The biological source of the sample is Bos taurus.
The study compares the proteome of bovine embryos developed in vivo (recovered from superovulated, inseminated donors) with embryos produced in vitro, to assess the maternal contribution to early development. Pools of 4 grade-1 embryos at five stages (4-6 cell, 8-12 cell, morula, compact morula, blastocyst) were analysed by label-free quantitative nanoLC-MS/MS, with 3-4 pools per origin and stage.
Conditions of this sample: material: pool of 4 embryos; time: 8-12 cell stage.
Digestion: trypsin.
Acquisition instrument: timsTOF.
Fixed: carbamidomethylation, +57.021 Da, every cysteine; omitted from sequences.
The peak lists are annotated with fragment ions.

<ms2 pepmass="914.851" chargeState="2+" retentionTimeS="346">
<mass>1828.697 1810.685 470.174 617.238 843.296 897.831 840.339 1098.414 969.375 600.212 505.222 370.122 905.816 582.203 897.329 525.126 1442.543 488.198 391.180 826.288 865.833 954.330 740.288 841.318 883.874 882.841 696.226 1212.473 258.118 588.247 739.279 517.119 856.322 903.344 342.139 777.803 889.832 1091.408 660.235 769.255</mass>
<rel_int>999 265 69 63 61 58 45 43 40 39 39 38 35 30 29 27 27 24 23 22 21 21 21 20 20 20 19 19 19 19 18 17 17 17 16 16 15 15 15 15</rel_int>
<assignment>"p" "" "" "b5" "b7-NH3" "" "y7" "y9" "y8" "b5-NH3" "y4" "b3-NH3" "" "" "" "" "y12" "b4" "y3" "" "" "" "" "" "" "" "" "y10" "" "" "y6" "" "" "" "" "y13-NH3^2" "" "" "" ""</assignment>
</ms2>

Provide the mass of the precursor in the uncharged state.
1827.687 Da; that is (m/z − 1.00728) times 2.

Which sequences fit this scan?
QEETENEETSM(+15.99)NEDK
Match probability: 99%
Other candidates: nothing close

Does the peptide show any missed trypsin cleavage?
Missed cleavages: none.

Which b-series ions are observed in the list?
b4 and b5.

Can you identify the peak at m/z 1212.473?
You are looking at y10 at m/z 1212.473, which corresponds to the last 10 residues (NEETSMNEDK), charge 1+.